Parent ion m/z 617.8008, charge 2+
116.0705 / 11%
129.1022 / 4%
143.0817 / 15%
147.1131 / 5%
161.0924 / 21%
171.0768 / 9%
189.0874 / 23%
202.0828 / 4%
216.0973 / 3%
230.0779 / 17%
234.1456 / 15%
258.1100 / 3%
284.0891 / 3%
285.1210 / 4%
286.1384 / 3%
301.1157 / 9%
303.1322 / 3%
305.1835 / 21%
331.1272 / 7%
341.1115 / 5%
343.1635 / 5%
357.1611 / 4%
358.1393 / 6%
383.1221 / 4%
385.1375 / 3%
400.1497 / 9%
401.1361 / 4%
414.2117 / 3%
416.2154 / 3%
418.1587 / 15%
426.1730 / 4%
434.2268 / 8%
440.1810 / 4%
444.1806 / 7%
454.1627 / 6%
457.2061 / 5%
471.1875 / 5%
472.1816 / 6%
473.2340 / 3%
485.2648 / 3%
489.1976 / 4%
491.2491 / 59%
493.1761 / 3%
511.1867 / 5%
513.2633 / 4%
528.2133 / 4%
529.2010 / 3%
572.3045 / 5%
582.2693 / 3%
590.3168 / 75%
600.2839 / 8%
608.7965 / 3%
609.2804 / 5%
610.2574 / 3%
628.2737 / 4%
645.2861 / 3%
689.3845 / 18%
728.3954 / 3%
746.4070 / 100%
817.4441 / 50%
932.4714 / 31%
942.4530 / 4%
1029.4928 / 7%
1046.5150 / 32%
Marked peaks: 147.1131 -> y1 +K; 234.1456 -> y2 +S; 305.1835 -> y3 +A; 434.2268 -> y4 +E; 491.2491 -> y5 +G; 590.3168 -> y6 +V; 689.3845 -> y7 +V; 746.4070 -> y8 +G; 817.4441 -> y9 +A; 932.4714 -> y10 +D; 1046.5150 -> y11 +N; 189.0874 -> b2 +ST; 303.1322 -> b3 +N; 418.1587 -> b4 +D; 489.1976 -> b5 +A; 645.2861 -> b7 +GV; 129.1022 -> y1-H2O; 416.2154 -> y4-H2O; 473.2340 -> y5-H2O; 572.3045 -> y6-H2O; 728.3954 -> y8-H2O; 1029.4928 -> y11-NH3; 171.0768 -> b2-H2O; 285.1210 -> b3-H2O; 400.1497 -> b4-H2O; 401.1361 -> b4-NH3; 471.1875 -> b5-H2O; 161.0924 -> a2; 608.7965 -> precursor-H2O++; 202.0828 -> ND-CO internal; 216.0973 -> TN internal; 230.0779 -> ND internal; 258.1100 -> GEA internal; 286.1384 -> VGE internal; 301.1157 -> NDA internal; 331.1272 -> TND internal; 343.1635 -> DAGV internal; 358.1393 -> NDAG internal
Best match: STNDAGVVGEASK (0.99)
Modifications: none
Monoisotopic mass: 1233.5837 Da
Error: +2.7 ppm
Explained intensity: 82%
Cleavages seen: 11 of 12
Protein: Uncharacterized protein (I4F81_004202, A0ACC3BV45)
Observed mass: 1233.587 Da
Order not shown by the fragments: S1-T2

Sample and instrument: The analysed material came from Pyropia haitanensis. The digestion used trypsin. MS/MS on Orbitrap Fusion Lumos, fragmentation by HCD.